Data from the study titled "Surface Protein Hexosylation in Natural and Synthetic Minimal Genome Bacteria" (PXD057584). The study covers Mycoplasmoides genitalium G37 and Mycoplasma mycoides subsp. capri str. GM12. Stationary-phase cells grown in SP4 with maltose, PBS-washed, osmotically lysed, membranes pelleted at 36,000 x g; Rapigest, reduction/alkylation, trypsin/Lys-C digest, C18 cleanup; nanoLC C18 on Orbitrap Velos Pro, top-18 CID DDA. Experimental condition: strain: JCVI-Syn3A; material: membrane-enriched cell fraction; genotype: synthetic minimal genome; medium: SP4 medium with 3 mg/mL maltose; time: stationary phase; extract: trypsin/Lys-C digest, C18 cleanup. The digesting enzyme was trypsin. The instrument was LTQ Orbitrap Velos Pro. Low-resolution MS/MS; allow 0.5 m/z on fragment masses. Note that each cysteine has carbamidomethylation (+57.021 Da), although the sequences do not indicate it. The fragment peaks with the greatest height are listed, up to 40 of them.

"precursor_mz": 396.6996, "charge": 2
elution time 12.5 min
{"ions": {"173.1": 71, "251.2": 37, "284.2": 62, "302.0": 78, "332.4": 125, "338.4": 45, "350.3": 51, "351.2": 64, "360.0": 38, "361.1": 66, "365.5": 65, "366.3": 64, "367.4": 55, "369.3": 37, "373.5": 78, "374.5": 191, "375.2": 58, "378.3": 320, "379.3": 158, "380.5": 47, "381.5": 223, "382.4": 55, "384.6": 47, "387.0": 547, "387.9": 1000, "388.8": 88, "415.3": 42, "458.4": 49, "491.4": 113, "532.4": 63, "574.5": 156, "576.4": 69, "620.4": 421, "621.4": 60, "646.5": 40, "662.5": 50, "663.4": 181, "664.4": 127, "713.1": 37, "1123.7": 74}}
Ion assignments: y3 +ACK = 378.3, y4 +I = 491.4, y5 +E = 620.4, b2 +AT = 173.1, b4 +EI = 415.3, b6 +AC = 646.5, b3-H2O = 284.2, a5 = 458.4, parent-H2O 2+ = 387.9, y5 M+1 = 621.4
Leading candidate: ATEIACK
P(correct): 0.99
Mods: only the fixed ones; Elemental formula: C32H57N9O12S; Error: -0.1 ppm; Bonds covered: 4 of 6; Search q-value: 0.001